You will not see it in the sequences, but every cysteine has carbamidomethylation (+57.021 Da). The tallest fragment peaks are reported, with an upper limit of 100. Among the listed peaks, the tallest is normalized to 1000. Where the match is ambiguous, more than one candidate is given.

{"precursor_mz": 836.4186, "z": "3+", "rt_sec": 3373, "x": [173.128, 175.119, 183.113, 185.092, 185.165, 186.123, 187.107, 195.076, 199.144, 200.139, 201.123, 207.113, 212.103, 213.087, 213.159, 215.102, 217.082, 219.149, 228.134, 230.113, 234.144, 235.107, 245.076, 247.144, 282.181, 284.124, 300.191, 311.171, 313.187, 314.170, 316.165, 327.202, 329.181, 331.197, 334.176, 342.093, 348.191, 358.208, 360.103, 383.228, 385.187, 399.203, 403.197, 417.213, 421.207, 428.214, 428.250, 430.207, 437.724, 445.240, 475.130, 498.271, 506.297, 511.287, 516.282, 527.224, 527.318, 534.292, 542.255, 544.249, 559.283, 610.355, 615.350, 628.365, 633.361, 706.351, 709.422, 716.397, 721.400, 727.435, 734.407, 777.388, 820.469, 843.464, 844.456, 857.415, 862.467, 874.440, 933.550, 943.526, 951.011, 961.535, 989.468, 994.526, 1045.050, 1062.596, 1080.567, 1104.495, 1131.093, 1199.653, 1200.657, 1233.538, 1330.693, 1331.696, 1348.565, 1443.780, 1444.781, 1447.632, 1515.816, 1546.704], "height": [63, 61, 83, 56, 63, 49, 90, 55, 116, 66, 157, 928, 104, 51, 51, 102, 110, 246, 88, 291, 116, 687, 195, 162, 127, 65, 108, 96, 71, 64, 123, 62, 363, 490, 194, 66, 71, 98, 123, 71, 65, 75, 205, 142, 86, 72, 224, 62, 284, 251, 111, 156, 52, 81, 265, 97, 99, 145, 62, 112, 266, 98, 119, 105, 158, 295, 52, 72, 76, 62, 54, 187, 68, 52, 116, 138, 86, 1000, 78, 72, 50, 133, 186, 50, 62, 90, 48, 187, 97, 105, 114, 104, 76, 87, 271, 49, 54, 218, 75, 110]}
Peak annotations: 874.44 = y8, 207.11 = a2, 235.11 = b2, 331.20 = y3, 329.18 = internal VTQ, 706.35 = y6, 230.11 = internal TQ, 437.72 = y8++, 1348.57 = y12, 559.28 = y5, 516.28 = b5-H2O, 445.24 = y4, 219.15 = internal FV-CO, 428.25 = internal VTQV, 1447.63 = y13, 403.20 = b4-H2O, 245.08 = internal DE, 334.18 = b3, 1104.50 = y10, 777.39 = y7, 989.47 = y9, 247.14 = internal FV, 633.36 = b6, 201.12 = internal SL, 534.29 = b5, 857.42 = y8-NH3, 961.54 = b9, 282.18 = internal VSL-H2O, 316.17 = b3-H2O, 360.10 = internal DED, 615.35 = b6-H2O, 234.14 = y2, 844.46 = b8-H2O, 199.14 = internal VV, 544.25 = internal PAFNN, 475.13 = internal DEDD, 217.08 = internal DE-CO, 1546.70 = y14, 300.19 = internal VSL, 1233.54 = y11, 212.10 = internal NP, 215.10 = internal VD, 311.17 = internal VTQ-H2O, 187.11 = internal VS, 228.13 = internal QV, 421.21 = b4, 862.47 = b8, 183.11 = internal SL-H2O, 943.53 = b9-H2O, 428.21 = y4-NH3, 716.40 = b7-H2O, 313.19 = y3-H2O, 342.09 = internal DED-H2O, 200.14 = internal QV-CO, 284.12 = internal DPA, 314.17 = y3-NH3, 185.17 = internal LV-CO, 173.13 = internal SL-CO, 542.26 = y5-NH3, 327.20 = internal QVV, 430.21 = internal PAFN, 185.09 = internal PS, 734.41 = b7, 506.30 = a5, 213.16 = internal LV, 213.09 = internal DP
Assignment: SFVSLVTQVVVDEDDPAFNNPSK
Estimated confidence: secure
Modified residues: none | Chemical formula: C111H171N27O39 | Calculated monoisotopic mass: 2506.2227 Da | Error: +4.5 ppm | Share of listed intensity explained: 81% | From protein: Carbamate kinase (arcC, B5Y9F1) | Order taken from the database: S1-F2, S22-K23

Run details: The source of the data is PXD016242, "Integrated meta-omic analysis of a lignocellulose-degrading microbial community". Cells separated from substrate by centrifugation, bead-beating lysis, SDS-PAGE with each lane cut into 16 slices, in-gel trypsin digestion, C18 desalting; nanoLC-MS/MS on Q Exactive, 90 min gradient, data-dependent top-10, label-free quantification. Recorded for this sample: organism: SEM1b microbial consortium (Ruminiclostridium thermocellum, Coprothermobacter proteolyticus, Methanothermobacter thermautotrophicus and others); material: cells from culture; medium: spruce cellulose medium; time: 13 h. For digestion, trypsin was used. Note that the data were acquired on Q Exactive with HCD fragmentation.